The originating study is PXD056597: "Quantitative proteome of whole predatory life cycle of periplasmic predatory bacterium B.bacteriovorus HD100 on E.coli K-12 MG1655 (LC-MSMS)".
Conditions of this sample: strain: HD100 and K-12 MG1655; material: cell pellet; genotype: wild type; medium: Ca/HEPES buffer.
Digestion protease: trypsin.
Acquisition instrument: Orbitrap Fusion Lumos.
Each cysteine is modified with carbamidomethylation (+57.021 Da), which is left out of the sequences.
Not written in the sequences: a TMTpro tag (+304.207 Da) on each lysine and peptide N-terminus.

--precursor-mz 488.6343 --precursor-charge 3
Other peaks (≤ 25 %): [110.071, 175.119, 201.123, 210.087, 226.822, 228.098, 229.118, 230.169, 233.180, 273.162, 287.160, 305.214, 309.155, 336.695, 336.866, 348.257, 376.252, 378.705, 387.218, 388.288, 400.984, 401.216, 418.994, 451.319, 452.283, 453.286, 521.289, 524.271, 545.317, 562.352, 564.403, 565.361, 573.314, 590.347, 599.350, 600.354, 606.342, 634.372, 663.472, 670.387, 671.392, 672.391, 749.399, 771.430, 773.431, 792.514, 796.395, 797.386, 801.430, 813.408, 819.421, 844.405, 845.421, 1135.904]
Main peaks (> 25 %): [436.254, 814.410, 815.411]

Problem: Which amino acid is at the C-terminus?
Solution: K = lysine.

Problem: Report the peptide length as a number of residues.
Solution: It has 7 residues.

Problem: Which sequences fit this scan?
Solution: MHVEVLK [secure, 99%]

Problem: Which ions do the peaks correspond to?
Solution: y1 451.319, y2 564.403, y3 663.472, y4 792.514, b1 436.254, b2 573.314, b2 2+ 287.160, b3 2+ 336.695, b4 801.430, b4 2+ 401.216, a2 545.317, a4 773.431, imm H 110.071, cleaved tag 305.214

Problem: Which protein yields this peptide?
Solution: Putative peptide N-acetyltransferase (Bd1544, Q6MMS9), residues 1 to 7.

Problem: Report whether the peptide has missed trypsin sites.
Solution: None present.